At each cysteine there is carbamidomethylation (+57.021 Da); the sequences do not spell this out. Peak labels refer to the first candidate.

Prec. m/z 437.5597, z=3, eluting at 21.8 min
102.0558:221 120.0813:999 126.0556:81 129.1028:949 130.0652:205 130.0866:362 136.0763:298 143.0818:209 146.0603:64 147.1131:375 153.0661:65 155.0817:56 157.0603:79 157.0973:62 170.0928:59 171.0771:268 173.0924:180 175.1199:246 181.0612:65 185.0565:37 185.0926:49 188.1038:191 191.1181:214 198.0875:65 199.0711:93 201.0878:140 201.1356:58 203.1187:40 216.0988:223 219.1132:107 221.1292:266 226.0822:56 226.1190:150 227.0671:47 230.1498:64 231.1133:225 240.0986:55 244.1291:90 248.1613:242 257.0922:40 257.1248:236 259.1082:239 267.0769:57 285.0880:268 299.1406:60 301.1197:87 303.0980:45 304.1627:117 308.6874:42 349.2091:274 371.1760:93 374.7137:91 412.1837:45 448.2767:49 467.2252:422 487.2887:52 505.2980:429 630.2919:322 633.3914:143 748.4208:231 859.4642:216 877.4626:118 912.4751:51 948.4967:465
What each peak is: immonium E at 102.0558, immonium F at 120.0813, y_1-H2O at 129.1028, y_1-NH3 at 130.0866, y_1 at 147.1131, internal-GV at 157.0973, internal-AE-CO at 173.0924, a_2 at 188.1038, internal-FA-CO at 191.1181, b_2-H2O at 198.0875, b_2-NH3 at 199.0711, internal-AE at 201.0878, b_2 at 216.0988, internal-FA at 219.1132, y_2-H2O at 230.1498, internal-DK at 244.1291, y_2 at 248.1613, y_6-NH3++ at 308.6874, y_3 at 349.2091, y_7++ at 374.7137, y_4 at 448.2767, y_5-H2O at 487.2887, y_5 at 505.2980, y_6 at 633.3914, y_7 at 748.4208, y_8 at 877.4626, y_9 at 948.4967
Interpretation: NTFAEDKGVTTK
Estimated confidence: confident
Chemical formula: C56H91N15O21
Monoisotopic mass: 1309.6514 Da
Intensity explained: 57%
Bond coverage: 10 of 11
Observed mass: 1309.657 Da
Order not fixed by the main ion series: N1-T2

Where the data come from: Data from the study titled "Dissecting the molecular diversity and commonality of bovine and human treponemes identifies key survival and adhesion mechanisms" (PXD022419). Recorded for this sample: material: cell pellet. Digest: trypsin. The instrument was Q Exactive.